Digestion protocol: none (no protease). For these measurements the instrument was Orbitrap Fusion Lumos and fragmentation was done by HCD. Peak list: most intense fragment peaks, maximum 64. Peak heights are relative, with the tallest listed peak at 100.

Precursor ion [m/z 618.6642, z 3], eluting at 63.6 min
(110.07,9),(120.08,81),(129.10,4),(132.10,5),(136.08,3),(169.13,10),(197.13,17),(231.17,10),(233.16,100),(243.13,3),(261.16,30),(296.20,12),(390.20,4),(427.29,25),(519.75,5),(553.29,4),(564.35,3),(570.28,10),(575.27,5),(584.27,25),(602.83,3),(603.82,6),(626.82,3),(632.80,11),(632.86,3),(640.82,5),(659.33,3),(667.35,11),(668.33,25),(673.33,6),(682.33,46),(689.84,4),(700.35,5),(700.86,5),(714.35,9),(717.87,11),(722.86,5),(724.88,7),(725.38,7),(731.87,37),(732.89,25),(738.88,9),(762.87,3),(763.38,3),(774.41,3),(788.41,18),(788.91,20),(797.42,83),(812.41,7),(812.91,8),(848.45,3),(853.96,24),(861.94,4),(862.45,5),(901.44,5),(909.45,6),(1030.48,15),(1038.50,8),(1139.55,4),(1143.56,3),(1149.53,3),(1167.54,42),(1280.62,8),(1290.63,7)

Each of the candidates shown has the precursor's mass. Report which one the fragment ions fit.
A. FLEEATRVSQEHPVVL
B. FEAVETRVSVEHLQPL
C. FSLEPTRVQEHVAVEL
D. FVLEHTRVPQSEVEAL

Choice A (FLEEATRVSQEHPVVL).

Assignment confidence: secure, 99%
Peak annotations: 132.10 [y1]; 231.17 [y2]; 427.29 [y4]; 564.35 [y5]; 632.86 [y11^2+]; 732.89 [y13^2+]; 797.42 [y14^2+]; 853.96 [y15^2+]; 261.16 [b2]; 390.20 [b3]; 1290.63 [b11]; 714.35 [b12^2+]; 762.87 [b13^2+]; 812.41 [b14^2+]; 861.94 [b15^2+]; 788.41 [y14-H2O^2+]; 233.16 [a2]; 169.13 [int PV-CO]; 197.13 [int PV]; 243.13 [int LE]; 296.20 [int PVV]; 110.07 [imm. H]; 120.08 [imm. F]; 763.38 [b13^2+ 13C]; 788.91 [y14-H2O^2+ 13C]; 812.91 [b14^2+ 13C]; 862.45 [b15^2+ 13C]